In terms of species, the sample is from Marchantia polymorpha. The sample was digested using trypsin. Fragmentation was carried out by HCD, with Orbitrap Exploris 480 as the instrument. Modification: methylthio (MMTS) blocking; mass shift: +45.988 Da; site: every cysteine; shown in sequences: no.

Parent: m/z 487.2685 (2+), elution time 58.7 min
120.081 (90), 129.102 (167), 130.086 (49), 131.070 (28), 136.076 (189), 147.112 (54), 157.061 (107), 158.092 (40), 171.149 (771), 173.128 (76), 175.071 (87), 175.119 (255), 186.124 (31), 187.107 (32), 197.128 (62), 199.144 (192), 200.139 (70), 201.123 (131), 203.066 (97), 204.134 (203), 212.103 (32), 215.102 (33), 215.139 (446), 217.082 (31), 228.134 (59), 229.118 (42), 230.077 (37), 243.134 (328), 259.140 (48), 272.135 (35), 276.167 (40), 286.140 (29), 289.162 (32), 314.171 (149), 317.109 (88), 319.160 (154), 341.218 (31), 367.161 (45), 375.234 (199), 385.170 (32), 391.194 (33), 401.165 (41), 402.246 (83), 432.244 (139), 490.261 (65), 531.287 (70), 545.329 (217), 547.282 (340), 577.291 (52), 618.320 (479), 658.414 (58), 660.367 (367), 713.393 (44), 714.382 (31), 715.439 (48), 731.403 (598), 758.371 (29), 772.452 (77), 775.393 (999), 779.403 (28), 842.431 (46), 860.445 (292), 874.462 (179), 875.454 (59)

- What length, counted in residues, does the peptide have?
  The peptide has 9 residues.

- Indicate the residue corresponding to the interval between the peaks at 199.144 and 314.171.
  Observed difference: 115.027. Matching residue: aspartate (D). Residue mass: 115.027.

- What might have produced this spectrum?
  {"VVDLGDVTR": "very strong"}

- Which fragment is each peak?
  [(158.092, "y1-17"), (171.149, "a2"), (173.128, "int VT-28"), (175.119, "y1"), (187.107, "int VD-28"), (199.144, "b2"), (201.123, "int VT"), (215.102, "int VD"), (229.118, "int DL"), (259.140, "y2-17"), (276.167, "y2"), (286.140, "int DLG"), (314.171, "b3"), (375.234, "y3"), (401.165, "int DLGD"), (490.261, "y4"), (547.282, "y5"), (660.367, "y6"), (758.371, "y7-17"), (775.393, "y7"), (874.462, "y8")]

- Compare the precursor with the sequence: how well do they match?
  m/z calculated: 487.2693. Resulting error: -1.6 ppm.

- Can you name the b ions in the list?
  b2 and b3.

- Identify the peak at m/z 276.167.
  m/z 276.167 is due to y2, that is, the last 2 residues (TR), charge 1+.